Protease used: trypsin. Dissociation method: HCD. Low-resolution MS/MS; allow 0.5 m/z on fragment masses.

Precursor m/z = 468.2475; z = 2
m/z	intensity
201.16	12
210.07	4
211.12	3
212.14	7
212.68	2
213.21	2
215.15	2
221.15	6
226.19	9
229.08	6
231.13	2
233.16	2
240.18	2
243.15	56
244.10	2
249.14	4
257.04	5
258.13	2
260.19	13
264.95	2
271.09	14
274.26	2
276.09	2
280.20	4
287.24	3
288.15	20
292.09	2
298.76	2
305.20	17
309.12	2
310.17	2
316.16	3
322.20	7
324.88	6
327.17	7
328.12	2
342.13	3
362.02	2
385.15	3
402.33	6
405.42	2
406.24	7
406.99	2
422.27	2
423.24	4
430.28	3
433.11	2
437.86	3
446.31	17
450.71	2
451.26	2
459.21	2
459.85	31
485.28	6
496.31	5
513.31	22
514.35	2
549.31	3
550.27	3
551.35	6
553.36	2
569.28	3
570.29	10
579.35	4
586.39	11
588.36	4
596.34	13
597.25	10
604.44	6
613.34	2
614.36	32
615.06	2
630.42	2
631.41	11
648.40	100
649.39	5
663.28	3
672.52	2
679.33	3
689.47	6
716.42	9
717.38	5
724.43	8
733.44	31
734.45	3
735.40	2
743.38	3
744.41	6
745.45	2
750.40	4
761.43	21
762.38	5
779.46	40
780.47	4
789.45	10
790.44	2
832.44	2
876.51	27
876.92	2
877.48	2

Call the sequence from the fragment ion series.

The neutral mass of the precursor (m/z 468.2475, 2+) is 934.480 Da.

y-ion series, C-terminus onward, starting at 19.018 (water plus a proton):
y2 322.20: +303.18 = possibly F + R, or M(+15.99) + R
y3 423.24: +101.04 = T
y4 551.35: +128.11 = K/Q
y5 648.40: +97.05 = P
y6 779.46: +131.06 = M
Mass difference, last y ion to MH+: 156.03 = R

b series | from N-terminus | start H+ (1.007):
b2 288.15: +287.14 = possibly M + R, or T + W
b3 385.15: +97.00 = P
b4 513.31: +128.16 = K/Q
b5 614.36: +101.05 = T
b6 761.43: +147.07 = F
From: last b ion; to: whole peptide (MH+ - H2O); difference: 156.05 = R

The peptide assignment is RMPQTFR, for which the calculated mass is 934.481 Da. The ladders do not distinguish K from Q.

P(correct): 0.99
Peak labels:
322.20 y2
423.24 y3
551.35 y4
648.40 y5
779.46 y6
288.15 b2
385.15 b3
513.31 b4
614.36 b5
761.43 b6
305.20 y2-NH3
406.24 y3-NH3
630.42 y5-H2O
631.41 y5-NH3
271.09 b2-NH3
496.31 b4-NH3
596.34 b5-H2O
743.38 b6-H2O
744.41 b6-NH3
260.19 a2
586.39 a5
733.44 a6
514.35 b4 13C
649.39 y5 13C
745.45 b6-NH3 13C
780.47 y6 13C